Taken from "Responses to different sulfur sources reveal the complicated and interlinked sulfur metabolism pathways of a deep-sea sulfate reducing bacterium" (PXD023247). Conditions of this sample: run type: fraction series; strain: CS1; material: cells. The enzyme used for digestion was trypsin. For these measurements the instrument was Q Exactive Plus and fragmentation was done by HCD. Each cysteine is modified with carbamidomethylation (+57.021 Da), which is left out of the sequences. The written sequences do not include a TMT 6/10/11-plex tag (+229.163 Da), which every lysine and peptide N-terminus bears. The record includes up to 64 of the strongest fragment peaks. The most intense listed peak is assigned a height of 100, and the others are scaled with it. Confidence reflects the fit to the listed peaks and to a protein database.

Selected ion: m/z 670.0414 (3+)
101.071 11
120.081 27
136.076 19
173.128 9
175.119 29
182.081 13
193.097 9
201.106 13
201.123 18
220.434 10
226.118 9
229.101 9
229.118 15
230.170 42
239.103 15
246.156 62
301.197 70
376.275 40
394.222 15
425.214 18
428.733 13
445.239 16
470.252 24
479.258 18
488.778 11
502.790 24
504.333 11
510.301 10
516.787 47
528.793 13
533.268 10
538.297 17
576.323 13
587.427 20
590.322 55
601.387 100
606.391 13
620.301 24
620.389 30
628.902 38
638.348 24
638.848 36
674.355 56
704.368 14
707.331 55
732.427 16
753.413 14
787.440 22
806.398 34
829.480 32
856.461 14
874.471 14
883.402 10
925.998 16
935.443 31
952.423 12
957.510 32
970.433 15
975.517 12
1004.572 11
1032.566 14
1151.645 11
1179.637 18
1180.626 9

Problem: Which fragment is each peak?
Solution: 101.071: Q immonium | 120.081: F immonium | 136.076: Y immonium | 230.170: intact tag | 301.197: y3++ | 376.275: y1+ | 488.778: y6++ | 504.333: y2+ | 516.787: b7++ | 590.322: b8++ | 601.387: y3+ | 638.848: b9++ | 704.368: b10++ | 732.427: y4+ | 829.480: y5+ | 1004.572: a7+ | 1032.566: b7+ | 1151.645: a8+ | 1179.637: b8+

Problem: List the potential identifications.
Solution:
1. REGYTPVFPMPQK (prob. 99%)
Probable co-eluting peptide: SEIDLSTVEVSSTADAR, charge 3, m/z 670.35; its peaks: 175.119: y1+ | 246.156: y2+ | 533.268: y5+ | 620.301: y6+ | 674.355: b4+ | 707.331: y7+ | 787.440: b5+ | 806.398: y8+ | 874.471: b6+ | 935.443: y9+ | 975.517: b7+